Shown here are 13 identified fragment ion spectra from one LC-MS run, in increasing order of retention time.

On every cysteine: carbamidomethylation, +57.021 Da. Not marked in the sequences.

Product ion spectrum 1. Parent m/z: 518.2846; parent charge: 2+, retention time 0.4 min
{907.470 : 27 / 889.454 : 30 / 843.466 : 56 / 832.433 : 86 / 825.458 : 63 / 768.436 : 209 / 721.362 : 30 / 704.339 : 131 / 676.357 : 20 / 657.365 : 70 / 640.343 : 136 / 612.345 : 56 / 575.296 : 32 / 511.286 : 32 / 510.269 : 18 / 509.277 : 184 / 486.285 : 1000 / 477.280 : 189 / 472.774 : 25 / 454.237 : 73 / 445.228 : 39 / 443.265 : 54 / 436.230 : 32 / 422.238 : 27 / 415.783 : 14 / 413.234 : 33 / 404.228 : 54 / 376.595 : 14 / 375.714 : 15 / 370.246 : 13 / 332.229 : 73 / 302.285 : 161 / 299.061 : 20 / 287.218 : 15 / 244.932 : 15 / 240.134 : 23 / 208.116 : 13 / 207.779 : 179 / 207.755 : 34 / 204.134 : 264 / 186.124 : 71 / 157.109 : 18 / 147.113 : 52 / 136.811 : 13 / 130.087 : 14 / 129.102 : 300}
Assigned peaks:
mz,ion
147.11,y1 +K
204.13,y2 +G
332.23,y3 +K
575.30,b5
704.34,b6 +E
832.43,b7 +K
889.45,b8 +G
445.23,b8++
129.10,y1-H2O
130.09,y1-NH3
186.12,y2-H2O
443.27,y4-H2O
640.34,b6-CH4SO
768.44,b7-CH4SO
825.46,b8-CH4SO
436.23,b8-H2O++
486.29,parent-CH4SO++
509.28,parent-H2O++
Match: RLSAM(+15.99)EKGK
Match probability: 0.99

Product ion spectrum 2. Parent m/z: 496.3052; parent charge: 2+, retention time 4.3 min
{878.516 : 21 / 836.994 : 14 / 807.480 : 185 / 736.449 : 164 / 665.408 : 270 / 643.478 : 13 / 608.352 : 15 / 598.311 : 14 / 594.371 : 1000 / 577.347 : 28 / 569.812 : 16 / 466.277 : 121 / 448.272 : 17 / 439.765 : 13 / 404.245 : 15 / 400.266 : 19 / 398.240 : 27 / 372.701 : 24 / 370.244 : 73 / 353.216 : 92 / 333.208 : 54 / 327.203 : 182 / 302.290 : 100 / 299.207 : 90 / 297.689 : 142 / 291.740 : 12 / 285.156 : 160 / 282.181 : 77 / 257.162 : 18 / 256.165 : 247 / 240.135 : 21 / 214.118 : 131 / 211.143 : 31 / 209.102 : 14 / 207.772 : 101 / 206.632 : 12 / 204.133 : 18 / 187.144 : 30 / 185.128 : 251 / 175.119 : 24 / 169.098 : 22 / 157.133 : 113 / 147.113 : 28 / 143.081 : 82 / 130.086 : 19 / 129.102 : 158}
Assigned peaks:
mz,ion
147.11,y1 +K
400.27,y3 +PR
594.37,y5 +PP
297.69,y5++
665.41,y6 +A
333.21,y6++
736.45,y7 +A
807.48,y8 +A
404.25,y8++
878.52,y9 +A
439.77,y9++
185.13,b2 +LA
256.17,b3 +A
327.20,b4 +A
398.24,b5 +A
129.10,y1-H2O
130.09,y1-NH3
577.35,y5-NH3
157.13,a2
299.21,a4
370.24,a5
143.08,internal AA
169.10,internal AP
214.12,internal AAA
240.14,internal AAP
285.16,internal AAAA
Match: LAAAAPPPRK
Match probability: 0.99

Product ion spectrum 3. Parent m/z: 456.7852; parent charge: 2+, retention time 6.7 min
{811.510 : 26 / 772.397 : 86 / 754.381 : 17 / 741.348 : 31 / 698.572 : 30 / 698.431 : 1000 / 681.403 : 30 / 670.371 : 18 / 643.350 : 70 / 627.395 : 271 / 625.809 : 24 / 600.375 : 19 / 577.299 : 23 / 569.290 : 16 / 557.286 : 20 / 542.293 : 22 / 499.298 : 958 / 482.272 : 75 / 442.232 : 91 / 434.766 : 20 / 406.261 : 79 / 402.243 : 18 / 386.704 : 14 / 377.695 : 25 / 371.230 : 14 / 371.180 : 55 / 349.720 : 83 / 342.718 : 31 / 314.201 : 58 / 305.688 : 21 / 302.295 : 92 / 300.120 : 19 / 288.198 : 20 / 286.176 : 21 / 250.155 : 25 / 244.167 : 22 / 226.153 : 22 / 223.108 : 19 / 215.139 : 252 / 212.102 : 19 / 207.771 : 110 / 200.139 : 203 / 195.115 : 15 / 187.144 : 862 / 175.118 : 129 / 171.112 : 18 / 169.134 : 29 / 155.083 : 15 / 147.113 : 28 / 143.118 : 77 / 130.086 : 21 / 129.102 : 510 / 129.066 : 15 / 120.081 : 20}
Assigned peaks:
mz,ion
175.12,y1 +R
288.20,y2 +I
402.24,y3 +N
499.30,y4 +P
250.16,y4++
627.40,y5 +K
314.20,y5++
698.43,y6 +A
349.72,y6++
811.51,y7 +L
406.26,y7++
215.14,b2 +TL
286.18,b3 +A
482.27,y4-NH3
305.69,y5-NH3++
681.40,y6-NH3
187.14,a2
200.14,internal AK
212.10,internal PN
226.15,internal KP
Match: TLAKPNIR
Match probability: 0.99

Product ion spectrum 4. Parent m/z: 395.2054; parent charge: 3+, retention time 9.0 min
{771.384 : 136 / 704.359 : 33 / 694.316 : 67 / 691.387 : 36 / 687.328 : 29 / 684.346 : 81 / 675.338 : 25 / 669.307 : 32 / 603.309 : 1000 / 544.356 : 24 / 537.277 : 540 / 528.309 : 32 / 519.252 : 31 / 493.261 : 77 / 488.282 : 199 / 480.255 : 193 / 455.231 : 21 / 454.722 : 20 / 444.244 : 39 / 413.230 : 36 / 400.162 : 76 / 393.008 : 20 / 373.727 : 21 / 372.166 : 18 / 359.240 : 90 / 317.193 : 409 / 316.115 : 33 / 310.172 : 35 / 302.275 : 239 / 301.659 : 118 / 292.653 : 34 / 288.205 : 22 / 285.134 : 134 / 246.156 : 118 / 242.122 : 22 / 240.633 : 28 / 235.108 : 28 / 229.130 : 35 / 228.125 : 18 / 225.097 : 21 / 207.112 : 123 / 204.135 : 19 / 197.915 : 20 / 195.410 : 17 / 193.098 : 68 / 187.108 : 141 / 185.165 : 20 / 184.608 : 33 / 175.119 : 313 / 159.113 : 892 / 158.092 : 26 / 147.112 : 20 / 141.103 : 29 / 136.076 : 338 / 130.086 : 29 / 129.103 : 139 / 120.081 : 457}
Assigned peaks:
mz,ion
175.12,y1 +R
246.16,y2 +A
317.19,y3 +A
480.26,y4 +Y
240.63,y4++
537.28,y5 +G
684.35,y6 +F
771.38,y7 +S
454.72,y8++ +H
413.23,b3 +KFH
704.36,b6 +SFG
158.09,y1-NH3
229.13,y2-NH3
519.25,y9-H2O++
242.12,b4-NH3++
687.33,b6-NH3
207.11,internal SF-CO
225.10,internal HS
235.11,internal SF
285.13,internal FH
372.17,internal FHS
120.08,imm F
136.08,imm Y
Match: KFHSFGYAAR
Match probability: 0.99

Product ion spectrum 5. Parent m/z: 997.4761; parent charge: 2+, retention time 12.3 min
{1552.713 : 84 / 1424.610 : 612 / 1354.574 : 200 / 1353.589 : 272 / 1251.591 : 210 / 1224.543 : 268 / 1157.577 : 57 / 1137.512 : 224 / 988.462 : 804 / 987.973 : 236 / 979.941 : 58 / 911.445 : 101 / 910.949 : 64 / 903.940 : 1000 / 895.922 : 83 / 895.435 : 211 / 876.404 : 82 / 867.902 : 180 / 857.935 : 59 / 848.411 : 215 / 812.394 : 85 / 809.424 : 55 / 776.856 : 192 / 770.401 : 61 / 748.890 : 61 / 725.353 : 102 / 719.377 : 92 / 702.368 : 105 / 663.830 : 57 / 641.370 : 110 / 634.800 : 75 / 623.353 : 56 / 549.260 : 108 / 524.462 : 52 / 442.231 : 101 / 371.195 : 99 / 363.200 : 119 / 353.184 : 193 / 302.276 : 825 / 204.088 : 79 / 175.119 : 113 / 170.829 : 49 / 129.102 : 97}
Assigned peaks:
mz,ion
175.12,y1 +R
363.20,y3 +TS
549.26,y5 +AD
719.38,y7 +AV
848.41,y8 +E
1137.51,y11 +SSD
1224.54,y12 +S
1353.59,y13 +E
1424.61,y14 +A
1552.71,y15 +K
776.86,y15++
876.40,y17++ +QA
371.20,b3 +ELQ
442.23,b4 +A
641.37,b6 +KA
770.40,b7 +E
867.90,y17-NH3++
353.18,b3-H2O
623.35,b6-H2O
988.46,parent-H2O++
Match: ELQAKAESSSDEAVADTSR
Match probability: 0.90

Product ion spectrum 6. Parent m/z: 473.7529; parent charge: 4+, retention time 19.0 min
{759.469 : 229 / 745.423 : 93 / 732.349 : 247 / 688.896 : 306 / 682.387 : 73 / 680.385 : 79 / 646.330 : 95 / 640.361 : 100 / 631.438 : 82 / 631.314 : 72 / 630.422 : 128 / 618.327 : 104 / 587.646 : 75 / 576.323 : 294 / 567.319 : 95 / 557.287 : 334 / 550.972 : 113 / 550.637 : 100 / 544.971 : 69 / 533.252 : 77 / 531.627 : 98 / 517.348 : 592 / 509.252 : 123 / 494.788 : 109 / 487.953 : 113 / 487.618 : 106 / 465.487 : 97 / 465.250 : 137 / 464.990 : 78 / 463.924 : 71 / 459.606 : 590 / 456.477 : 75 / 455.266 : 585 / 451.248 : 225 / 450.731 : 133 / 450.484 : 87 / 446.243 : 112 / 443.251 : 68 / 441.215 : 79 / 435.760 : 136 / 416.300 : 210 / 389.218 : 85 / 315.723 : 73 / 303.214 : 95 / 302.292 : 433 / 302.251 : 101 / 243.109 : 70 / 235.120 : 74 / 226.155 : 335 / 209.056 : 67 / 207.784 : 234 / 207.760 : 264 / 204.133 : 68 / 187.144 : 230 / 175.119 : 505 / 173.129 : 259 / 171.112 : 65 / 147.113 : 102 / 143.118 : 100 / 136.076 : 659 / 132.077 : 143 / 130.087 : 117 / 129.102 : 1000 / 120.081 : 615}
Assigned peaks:
mz,ion
175.12,y1 +R
303.21,y2 +K
416.30,y3 +L
517.35,y4 +T
630.42,y5 +L
315.72,y5++
759.47,y6 +E
494.79,y8++ +TQ
576.32,y9++ +Y
640.36,y10++ +K
688.90,y11++ +P
459.61,y11+++
531.63,y13+++ +SE
550.64,y14+++ +G
243.11,b2 +NQ
435.76,y7-NH3++
567.32,y9-H2O++
680.39,y11-NH3++
389.22,internal PKY
618.33,internal PKYTQ
136.08,imm Y
550.97,y14+++ iso1
Match: NQGSEPKYTQELTLKR
Match probability: 0.99

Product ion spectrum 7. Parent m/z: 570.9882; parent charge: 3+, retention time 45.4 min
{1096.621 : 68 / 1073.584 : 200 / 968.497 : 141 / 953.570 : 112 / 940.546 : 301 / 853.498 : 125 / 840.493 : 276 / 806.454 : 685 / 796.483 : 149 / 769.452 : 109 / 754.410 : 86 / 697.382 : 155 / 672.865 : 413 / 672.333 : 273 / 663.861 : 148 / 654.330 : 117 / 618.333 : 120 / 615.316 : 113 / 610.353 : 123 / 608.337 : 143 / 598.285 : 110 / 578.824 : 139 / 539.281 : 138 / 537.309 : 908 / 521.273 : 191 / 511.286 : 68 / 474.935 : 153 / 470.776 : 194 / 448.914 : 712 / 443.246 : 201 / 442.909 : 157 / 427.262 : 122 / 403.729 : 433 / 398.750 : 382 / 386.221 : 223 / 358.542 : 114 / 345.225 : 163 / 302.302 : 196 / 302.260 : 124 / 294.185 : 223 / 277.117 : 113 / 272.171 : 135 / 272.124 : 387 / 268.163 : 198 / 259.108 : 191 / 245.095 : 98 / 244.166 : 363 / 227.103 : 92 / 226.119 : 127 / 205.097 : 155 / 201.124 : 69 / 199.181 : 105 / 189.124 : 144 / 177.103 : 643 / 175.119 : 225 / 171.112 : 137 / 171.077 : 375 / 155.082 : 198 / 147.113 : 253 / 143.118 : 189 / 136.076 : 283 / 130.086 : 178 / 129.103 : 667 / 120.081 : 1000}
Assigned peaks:
mz,ion
147.11,y1 +K
244.17,y2 +P
796.48,y7
398.75,y7++
427.26,y8++ +G
940.55,y9 +S
470.78,y9++
245.10,b2 +M(+15.99)P
615.32,b6
672.33,b7 +G
129.10,y1-H2O
130.09,y1-NH3
608.34,b7-CH4SO
654.33,b7-H2O
Match: M(+15.99)PSLGIGVSGPEVKVPK
Match probability: 0.99

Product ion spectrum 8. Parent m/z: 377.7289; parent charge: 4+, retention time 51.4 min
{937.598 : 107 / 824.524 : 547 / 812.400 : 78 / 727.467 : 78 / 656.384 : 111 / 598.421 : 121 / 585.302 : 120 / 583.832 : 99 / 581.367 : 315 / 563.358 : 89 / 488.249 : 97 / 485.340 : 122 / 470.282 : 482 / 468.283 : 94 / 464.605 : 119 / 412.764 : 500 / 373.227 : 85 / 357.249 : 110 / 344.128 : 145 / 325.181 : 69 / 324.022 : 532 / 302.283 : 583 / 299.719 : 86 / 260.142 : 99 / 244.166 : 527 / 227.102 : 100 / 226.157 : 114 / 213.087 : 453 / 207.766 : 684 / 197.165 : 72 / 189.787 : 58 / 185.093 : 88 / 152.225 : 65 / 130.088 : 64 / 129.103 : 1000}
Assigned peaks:
mz,ion
244.17,y2 +PK
357.25,y3 +L
485.34,y4 +K
598.42,y5 +I
299.72,y5++
727.47,y6 +E
824.52,y7 +P
412.76,y7++
937.60,y8 +L
656.38,y11++ +DMK
470.28,y12+++ +P
129.10,y1-H2O
130.09,y1-NH3
226.16,y2-H2O
373.23,parent-H2O++++
344.13,internal PDM
468.28,internal KLPE
488.25,internal DMKL
581.37,internal PEIKL
585.30,internal PDMKL
Match: VPDMKLPEIKLPK
Match probability: 0.99

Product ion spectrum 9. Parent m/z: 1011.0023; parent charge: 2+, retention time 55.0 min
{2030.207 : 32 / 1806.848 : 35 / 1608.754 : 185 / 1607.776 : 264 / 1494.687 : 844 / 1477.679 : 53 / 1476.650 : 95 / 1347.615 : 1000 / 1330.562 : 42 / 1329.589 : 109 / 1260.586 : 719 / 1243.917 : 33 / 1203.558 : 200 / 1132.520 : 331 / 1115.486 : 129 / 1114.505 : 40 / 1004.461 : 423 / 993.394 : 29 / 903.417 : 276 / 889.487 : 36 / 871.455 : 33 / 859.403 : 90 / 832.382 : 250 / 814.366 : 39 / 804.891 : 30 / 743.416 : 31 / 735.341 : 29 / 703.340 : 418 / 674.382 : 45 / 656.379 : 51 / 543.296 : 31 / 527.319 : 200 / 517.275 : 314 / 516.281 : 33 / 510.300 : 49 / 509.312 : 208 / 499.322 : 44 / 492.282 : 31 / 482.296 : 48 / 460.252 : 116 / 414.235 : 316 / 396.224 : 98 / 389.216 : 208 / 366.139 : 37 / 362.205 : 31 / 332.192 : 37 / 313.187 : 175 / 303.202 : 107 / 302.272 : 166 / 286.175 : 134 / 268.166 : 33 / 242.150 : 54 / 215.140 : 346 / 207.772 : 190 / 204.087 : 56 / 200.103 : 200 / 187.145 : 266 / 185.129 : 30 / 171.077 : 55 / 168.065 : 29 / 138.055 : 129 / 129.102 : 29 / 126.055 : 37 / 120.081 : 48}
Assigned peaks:
mz,ion
332.19,y4
389.22,y5 +G
460.25,y6 +A
517.28,y7 +G
703.34,y9 +GE
832.38,y10 +E
903.42,y11 +A
1004.46,y12 +T
1132.52,y13 +Q
1203.56,y14 +A
1260.59,y15 +G
1347.62,y16 +S
1494.69,y17 +F
1607.78,y18 +L
1806.85,y20 +AQ
215.14,b2 +TL
286.18,b3 +A
414.24,b4 +Q
527.32,b5 +L
674.38,b6 +F
889.49,b9 +SGA
129.10,y1-H2O
814.37,y10-H2O
1114.51,y13-H2O
1115.49,y13-NH3
1329.59,y16-H2O
1476.65,y17-H2O
1477.68,y17-NH3
859.40,y19-H2O++
268.17,b3-H2O
396.22,b4-H2O
509.31,b5-H2O
510.30,b5-NH3
656.38,b6-H2O
743.42,b7-H2O
871.46,b9-H2O
187.15,a2
499.32,a5
185.13,internal LA
200.10,internal AQ
242.15,internal QL
313.19,internal LAQ
120.08,imm F
Match: TLAQLFSGAQTAEGEGAGGGAK
Match probability: 0.99

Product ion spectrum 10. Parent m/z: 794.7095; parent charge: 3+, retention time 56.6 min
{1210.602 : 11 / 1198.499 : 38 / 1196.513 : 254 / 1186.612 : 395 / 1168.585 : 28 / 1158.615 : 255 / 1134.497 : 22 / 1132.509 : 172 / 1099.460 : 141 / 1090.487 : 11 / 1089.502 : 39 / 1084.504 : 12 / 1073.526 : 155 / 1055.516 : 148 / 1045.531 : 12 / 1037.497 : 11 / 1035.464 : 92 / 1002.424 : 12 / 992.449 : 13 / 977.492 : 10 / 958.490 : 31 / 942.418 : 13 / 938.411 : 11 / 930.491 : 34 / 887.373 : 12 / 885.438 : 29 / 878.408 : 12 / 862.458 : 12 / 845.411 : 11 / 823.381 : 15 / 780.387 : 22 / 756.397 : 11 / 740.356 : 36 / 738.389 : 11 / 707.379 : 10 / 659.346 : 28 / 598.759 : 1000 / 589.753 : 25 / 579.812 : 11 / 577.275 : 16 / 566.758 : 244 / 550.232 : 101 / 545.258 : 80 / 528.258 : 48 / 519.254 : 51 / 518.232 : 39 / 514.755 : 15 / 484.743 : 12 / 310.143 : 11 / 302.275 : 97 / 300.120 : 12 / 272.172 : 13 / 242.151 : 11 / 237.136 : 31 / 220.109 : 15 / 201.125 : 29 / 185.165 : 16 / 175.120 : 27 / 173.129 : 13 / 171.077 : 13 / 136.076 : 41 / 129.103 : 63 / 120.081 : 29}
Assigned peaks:
mz,ion
175.12,y1 +R
577.28,y4 +ECL
887.37,y6 +M(+15.99)Y
1099.46,y8 +PD
550.23,y8++
1196.51,y9 +P
598.76,y9++
756.40,b7
885.44,b8 +E
1073.53,b10 +TS
1186.61,b11 +L
823.38,y6-CH4SO
938.41,y7-CH4SO
1035.46,y8-CH4SO
518.23,y8-CH4SO++
1132.51,y9-CH4SO
566.76,y9-CH4SO++
589.75,y9-H2O++
738.39,b7-H2O
484.74,b9-H2O++
1055.52,b10-H2O
528.26,b10-H2O++
1168.59,b11-H2O
201.13,a2
1045.53,a10
1158.62,a11
310.14,internal PPD
136.08,imm Y
Match: LDGNRISETSLPPDM(+15.99)YECLR
Match probability: 0.90

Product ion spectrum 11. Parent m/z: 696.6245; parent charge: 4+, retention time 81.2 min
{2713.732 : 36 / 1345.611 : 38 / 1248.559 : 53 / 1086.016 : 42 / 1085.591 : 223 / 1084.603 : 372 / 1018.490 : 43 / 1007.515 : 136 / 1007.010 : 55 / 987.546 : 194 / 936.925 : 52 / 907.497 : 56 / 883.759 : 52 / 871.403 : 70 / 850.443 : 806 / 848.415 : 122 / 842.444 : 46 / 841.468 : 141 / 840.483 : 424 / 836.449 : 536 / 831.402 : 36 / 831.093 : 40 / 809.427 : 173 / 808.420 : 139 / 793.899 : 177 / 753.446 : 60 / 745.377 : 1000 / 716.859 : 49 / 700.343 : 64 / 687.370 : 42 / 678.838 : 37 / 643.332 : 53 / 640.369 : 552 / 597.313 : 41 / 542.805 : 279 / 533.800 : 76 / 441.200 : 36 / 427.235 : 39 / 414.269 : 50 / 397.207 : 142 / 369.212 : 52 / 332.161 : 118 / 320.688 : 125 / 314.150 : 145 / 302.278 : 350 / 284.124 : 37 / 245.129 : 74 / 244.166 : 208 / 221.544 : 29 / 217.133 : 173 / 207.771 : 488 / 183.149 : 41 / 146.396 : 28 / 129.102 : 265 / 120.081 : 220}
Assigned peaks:
mz,ion
244.17,y2 +PK
414.27,y4 +GL
640.37,y6 +PE
320.69,y6++
753.45,y7 +L
840.48,y8 +S
987.55,y9 +F
1084.60,y10 +P
542.81,y10++
643.33,b11++
716.86,b12++ +F
745.38,b13++ +G
793.90,b14++ +P
850.44,b15++ +I
129.10,y1-H2O
533.80,y10-H2O++
1007.01,b18-H2O++
1007.52,b18-NH3++
217.13,internal PF-CO
245.13,internal PF
284.12,internal PEG
314.15,internal PFS-H2O
332.16,internal PFS
397.21,internal LPEG
120.08,imm F
Match: KLLEGEECRIGFGPIPFSLPEGLPK
Match probability: 0.90

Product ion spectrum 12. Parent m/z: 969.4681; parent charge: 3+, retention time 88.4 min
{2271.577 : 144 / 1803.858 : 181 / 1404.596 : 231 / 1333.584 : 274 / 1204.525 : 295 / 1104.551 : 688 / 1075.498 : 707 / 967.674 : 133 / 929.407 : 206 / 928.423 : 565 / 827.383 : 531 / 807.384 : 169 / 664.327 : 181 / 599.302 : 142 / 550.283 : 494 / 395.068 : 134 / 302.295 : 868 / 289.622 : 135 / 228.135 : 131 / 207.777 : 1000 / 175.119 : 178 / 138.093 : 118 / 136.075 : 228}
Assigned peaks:
mz,ion
175.12,y1 +R
550.28,y4 +PFM
664.33,y5 +N
827.38,y6 +Y
928.42,y7 +T
1075.50,y8 +F
1204.53,y9 +E
1333.58,y10 +E
807.38,b7
1104.55,b10 +PTV
599.30,internal PSTLAE
136.08,imm Y
Match: EKYSIGEPTVPSTLAEEFTYNPFMR
Match probability: 0.90

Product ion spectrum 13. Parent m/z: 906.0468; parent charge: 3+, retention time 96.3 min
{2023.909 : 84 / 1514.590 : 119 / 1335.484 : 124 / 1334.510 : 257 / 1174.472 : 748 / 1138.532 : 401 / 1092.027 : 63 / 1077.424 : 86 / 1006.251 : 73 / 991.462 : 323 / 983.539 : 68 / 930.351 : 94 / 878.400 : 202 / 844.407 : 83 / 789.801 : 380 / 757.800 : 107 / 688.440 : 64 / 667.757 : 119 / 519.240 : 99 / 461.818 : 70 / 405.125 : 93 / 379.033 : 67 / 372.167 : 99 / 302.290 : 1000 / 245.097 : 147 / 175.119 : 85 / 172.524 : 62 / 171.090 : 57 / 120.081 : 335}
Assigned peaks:
mz,ion
175.12,y1 +R
930.35,y7
1077.42,y8 +F
1174.47,y9 +P
1334.51,y10 +C
667.76,y10++
789.80,y12++ +PM(+15.99)
372.17,b3 +SHF
519.24,b4 +F
878.40,b7 +PFD
991.46,b8 +L
1138.53,b9 +F
1514.59,y12-CH4SO
757.80,y12-CH4SO++
245.10,internal PM(+15.99)
405.13,internal PM(+15.99)C
120.08,imm F
Match: SHFFPFDLFPM(+15.99)CPFGCQCYSR
Match probability: 0.99

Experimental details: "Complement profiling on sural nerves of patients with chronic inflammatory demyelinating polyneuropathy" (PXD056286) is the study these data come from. This one is from Homo sapiens. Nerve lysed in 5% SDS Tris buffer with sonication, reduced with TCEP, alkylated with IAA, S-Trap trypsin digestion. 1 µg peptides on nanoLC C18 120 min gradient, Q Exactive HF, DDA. Conditions of this sample: material: sural nerve. Digestion of the proteins employed trypsin. MS/MS on Q Exactive HF, fragmentation by HCD.